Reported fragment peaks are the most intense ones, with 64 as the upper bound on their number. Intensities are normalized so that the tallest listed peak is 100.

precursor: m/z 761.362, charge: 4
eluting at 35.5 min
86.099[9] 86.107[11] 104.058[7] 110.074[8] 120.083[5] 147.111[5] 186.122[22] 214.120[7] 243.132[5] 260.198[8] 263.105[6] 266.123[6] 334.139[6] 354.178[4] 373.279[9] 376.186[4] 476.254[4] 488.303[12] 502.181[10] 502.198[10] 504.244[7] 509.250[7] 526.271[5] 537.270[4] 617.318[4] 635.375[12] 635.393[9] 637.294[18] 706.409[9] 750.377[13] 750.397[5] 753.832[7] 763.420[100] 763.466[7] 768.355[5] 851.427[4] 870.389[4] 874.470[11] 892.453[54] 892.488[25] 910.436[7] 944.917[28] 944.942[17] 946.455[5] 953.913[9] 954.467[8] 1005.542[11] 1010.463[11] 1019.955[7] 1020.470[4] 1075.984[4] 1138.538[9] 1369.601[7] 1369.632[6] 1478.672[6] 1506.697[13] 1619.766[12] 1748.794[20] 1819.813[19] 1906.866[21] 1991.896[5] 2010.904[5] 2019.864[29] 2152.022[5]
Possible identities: {"(+57.02)-GVSAHQITTGEAC(+57.02)HLEASMIEGAFDLLK": "likely"}
Explained peaks: y1 147.111, y2 260.198, y3 373.279, y4 488.303, y5 635.375, y6 706.409, y7 763.420, y8 892.488, y9 1005.542, b2 214.120, b5 509.250, b6 637.294, b7 750.397, b8 851.427, b11 1138.538, b13 1369.601, b14 1506.697, b14++ 753.832, b15 1619.766, b16 1748.794, b17 1819.813, b17++ 910.436, b18 1906.866, b20++ 1075.984, y8-H2O 874.470, b4-H2O 354.178, b18-H2O++ 944.942, b19-H2O 2019.864, b19-H2O++ 1010.463, a2 186.122, a14 1478.672, int(LE) 243.132, int(HQ) 266.123, int(AFD) 334.139, int(FDL) 376.186, imm(L/I) 86.099, imm(H) 110.074, imm(F) 120.083

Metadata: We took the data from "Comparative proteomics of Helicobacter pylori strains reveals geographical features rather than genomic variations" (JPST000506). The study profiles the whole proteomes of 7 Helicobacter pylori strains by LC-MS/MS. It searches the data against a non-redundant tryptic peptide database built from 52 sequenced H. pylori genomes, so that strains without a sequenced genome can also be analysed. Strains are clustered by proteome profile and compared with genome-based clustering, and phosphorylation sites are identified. Experimental condition: organism: Helicobacter pylori. Proteolytic enzyme: trypsin.